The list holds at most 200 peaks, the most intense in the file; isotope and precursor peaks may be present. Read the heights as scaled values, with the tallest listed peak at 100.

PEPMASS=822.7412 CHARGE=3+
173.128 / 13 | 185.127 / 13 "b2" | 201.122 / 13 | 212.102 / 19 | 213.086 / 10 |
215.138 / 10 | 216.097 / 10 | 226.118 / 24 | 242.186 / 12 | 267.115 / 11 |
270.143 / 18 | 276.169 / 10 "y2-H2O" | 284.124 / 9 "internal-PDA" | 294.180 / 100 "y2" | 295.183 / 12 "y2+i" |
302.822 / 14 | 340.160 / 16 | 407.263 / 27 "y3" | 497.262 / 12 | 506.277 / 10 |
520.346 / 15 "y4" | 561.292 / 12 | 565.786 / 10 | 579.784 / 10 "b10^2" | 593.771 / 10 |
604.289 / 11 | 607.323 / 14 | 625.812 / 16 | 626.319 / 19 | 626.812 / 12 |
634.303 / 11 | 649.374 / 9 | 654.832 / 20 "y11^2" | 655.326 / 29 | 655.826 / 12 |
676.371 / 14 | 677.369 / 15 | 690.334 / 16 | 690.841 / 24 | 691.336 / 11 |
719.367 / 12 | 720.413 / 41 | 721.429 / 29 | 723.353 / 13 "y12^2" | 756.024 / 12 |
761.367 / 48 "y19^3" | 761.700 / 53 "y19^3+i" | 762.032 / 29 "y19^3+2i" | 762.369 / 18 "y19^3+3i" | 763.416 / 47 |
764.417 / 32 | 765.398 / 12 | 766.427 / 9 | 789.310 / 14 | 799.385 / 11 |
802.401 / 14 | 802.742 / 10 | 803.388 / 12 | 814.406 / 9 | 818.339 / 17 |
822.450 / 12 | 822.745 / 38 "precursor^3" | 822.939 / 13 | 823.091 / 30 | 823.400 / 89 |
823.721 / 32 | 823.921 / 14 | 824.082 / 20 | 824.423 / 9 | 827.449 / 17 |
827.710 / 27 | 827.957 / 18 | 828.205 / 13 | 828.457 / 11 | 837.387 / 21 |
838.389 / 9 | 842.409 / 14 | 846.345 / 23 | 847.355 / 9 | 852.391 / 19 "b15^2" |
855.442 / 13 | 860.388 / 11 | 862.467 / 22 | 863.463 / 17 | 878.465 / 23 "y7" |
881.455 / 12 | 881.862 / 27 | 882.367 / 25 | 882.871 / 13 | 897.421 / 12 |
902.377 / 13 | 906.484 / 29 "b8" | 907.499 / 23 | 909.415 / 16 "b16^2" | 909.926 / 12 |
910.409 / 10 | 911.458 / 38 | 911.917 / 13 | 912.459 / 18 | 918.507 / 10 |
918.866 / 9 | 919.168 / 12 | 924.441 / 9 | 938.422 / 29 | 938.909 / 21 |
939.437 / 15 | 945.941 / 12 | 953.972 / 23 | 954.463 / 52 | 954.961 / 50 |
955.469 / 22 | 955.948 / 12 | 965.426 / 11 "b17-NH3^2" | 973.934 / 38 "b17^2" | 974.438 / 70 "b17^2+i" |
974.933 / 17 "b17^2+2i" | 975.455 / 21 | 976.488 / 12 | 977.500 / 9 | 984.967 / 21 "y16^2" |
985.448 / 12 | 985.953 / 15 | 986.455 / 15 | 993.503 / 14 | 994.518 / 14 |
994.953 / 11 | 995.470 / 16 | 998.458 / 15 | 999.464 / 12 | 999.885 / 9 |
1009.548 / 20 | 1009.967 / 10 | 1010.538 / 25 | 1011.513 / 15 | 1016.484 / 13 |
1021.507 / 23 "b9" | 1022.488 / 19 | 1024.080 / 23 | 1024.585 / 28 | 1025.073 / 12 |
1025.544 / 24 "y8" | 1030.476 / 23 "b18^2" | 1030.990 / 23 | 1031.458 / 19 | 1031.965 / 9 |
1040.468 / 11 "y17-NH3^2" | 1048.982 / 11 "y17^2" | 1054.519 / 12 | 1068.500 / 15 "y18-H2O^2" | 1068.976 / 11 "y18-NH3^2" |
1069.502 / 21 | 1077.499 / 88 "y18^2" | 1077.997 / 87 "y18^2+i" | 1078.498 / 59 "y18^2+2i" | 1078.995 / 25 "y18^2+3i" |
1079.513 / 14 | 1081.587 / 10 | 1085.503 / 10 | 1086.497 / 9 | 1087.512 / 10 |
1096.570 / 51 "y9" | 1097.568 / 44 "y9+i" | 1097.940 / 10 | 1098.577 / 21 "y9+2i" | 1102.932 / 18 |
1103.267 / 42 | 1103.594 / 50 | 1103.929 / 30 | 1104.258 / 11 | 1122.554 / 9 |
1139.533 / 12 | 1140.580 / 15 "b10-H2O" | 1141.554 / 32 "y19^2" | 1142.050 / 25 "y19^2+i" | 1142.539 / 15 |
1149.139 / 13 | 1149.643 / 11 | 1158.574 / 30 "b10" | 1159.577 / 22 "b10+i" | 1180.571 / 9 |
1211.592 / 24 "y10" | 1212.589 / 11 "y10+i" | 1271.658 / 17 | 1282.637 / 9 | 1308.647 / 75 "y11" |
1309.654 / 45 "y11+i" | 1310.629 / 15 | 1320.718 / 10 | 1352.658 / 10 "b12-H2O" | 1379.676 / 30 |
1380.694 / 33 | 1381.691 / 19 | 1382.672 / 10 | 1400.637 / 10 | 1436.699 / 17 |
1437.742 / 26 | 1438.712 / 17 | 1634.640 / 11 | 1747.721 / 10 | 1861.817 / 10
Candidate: ALKGQFNFDHPDAFDNELIFK
P(correct): 0.99
Next best: none
Theoretical neutral mass: 2465.2016 Da
Mass error: +0.1 ppm
Bond coverage: 16 of 20
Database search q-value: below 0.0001
Protein: Uridine-cytidine kinase 2 (Uck2, Q99PM9)
Residues: 76-96
Species: Mus musculus
Precursor neutral mass: 2465.202 Da
Order taken from the database: A1-L2, F6-F8, F20-K21

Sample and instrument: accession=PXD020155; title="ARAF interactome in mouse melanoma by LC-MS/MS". The sample analysed here came from Mus musculus. The sample: strain: NRAS-mutated mouse melanoma cells; material: cultured melanoma cells; medium: HAM F-12 with 10% fetal bovine serum; extract: anti-ARAF immunoprecipitation, on-bead tryptic digest. The protease used was trypsin. Acquisition: HCD on Q Exactive HF-X.